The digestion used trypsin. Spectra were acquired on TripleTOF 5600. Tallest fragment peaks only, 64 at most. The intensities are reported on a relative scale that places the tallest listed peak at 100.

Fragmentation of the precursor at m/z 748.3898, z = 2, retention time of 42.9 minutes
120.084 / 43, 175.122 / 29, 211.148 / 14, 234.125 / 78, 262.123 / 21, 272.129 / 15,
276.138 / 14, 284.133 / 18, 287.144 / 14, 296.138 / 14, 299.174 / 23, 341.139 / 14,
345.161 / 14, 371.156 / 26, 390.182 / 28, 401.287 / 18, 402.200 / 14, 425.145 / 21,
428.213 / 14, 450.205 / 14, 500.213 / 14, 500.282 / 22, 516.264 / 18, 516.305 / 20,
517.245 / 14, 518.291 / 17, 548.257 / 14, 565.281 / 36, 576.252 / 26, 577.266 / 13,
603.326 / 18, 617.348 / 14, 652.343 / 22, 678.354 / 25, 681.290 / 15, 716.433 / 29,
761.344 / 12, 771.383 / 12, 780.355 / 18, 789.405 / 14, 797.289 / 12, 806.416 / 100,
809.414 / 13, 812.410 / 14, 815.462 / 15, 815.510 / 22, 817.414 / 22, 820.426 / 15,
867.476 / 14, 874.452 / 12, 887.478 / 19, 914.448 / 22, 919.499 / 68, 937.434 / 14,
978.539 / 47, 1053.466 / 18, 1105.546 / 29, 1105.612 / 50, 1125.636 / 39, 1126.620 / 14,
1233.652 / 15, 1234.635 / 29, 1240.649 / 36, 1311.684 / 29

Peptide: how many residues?
Residues: 13.

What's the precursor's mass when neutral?
1494.765 Da, obtained as 2 × (m/z − 1.00728).

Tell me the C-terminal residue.
It is arginine (R).

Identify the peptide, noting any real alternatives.
SPADFYVLSDILR
Confidence: near certain, 99%

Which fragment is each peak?
immonium F 120.084
y1 175.122
b4 371.156
y3 401.287
b5-H2O 500.213
y4 516.305
b6 681.290
y6 716.433
b7 780.355
y7 815.510
y9 1125.636
y10 1240.649
y11 1311.684

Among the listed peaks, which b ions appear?
b4, b6 and b7.

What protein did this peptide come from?
NTF2 domain-containing protein (TASK_LOCUS7735, A0A0R3WAX0, Taenia asiatica), residues 124 to 136.